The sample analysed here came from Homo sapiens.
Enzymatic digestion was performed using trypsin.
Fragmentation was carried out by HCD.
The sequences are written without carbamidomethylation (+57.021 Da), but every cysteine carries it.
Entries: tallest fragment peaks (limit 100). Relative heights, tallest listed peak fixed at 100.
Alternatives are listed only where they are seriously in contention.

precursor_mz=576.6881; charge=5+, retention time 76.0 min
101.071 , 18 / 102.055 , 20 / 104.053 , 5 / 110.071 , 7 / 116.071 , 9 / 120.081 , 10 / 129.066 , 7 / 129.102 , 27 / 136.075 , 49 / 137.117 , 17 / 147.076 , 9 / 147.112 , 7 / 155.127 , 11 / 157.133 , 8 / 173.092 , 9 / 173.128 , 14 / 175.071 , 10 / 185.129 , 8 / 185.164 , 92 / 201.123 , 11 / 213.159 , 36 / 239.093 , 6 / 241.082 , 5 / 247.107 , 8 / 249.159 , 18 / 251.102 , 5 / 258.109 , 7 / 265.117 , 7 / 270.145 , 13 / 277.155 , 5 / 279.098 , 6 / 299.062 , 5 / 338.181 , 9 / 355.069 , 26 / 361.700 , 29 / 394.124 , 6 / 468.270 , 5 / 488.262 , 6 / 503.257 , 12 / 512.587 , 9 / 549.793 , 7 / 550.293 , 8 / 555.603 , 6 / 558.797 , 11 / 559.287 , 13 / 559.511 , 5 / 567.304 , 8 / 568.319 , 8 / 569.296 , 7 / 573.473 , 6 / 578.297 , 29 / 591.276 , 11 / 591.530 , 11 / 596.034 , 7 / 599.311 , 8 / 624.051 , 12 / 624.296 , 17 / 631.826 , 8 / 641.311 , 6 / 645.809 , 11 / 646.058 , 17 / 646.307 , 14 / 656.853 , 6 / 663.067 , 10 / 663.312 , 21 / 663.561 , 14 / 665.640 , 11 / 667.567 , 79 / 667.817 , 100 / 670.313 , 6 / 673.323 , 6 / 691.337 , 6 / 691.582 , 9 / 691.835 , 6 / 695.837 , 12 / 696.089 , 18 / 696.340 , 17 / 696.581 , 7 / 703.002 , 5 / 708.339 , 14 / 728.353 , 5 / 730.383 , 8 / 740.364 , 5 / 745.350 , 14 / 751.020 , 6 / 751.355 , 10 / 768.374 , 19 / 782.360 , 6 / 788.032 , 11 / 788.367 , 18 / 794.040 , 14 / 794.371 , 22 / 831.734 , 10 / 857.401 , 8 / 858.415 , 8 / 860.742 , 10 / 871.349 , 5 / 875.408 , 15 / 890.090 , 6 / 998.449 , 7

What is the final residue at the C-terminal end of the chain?
Arginine (R).

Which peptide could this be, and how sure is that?
VLSSIEQKSNEEGSEEKGPEVREYR - near certain, 99%

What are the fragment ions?
101.071 imm. Q | 102.055 imm. E | 136.075 imm. Y | 185.164 a2 | 213.159 b2 | 338.181 y2 | 361.700 y5^2+ | 503.257 y8^2+ | 512.587 y13^3+ | 555.603 y14^3+ | 558.797 y9-NH3^2+ | 567.304 y9^2+ | 599.311 b11-H2O^2+ | 631.826 y10^2+ | 665.640 y17^3+ | 696.340 y11^2+ | 708.339 y18^3+ | 751.020 y19^3+ | 751.355 y19^3+ isotope | 768.374 y13^2+ | 794.040 y20^3+ | 794.371 y20^3+ isotope | 831.734 y21^3+ | 860.742 y22^3+

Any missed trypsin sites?
3 in total, after K8, K17 and R22.